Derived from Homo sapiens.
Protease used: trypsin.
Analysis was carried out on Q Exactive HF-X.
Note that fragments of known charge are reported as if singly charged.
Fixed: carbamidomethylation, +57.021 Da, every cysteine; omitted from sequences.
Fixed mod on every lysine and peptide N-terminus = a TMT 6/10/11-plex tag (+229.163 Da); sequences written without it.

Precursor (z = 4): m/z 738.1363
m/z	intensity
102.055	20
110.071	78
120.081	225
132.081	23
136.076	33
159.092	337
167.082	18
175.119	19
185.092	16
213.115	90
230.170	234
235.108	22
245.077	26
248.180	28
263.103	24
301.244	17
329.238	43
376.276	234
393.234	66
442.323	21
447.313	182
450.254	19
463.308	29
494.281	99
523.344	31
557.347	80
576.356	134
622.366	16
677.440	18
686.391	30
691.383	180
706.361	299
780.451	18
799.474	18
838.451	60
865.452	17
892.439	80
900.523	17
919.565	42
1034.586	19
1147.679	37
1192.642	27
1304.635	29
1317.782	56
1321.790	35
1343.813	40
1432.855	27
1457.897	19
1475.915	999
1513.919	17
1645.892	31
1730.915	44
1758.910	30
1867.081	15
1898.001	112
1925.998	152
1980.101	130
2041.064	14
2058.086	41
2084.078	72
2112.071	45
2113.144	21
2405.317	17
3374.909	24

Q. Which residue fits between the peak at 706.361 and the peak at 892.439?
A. The gap comes to 186.078. The residue that fits is tryptophan (W), residue mass 186.079.

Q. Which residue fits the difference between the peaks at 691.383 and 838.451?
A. Gap: 147.068 | Match: phenylalanine (F) | Residue mass: 147.068

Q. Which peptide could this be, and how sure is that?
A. YTPDWPSLDSRPLPAWFDEAK - high

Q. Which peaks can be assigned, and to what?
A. 376.276 is y1, 447.313 is y2, 576.356 is y3, 691.383 is y4, 838.451 is y5, 1645.892 is y12, 2058.086 is y16, 393.234 is b1, 494.281 is b2, 706.361 is b4, 892.439 is b5, 1304.635 is b9, 1925.998 is b15, 2112.071 is b16, 2041.064 is y16-NH3, 1898.001 is a15, 2084.078 is a16, 167.082 is internal PS-H2O, 185.092 is internal PS, 235.108 is internal FD-CO, 245.077 is internal DE, 263.103 is internal FD, 102.055 is imm E, 120.081 is imm F, 136.076 is imm Y, 159.092 is imm W, 230.170 is tag ion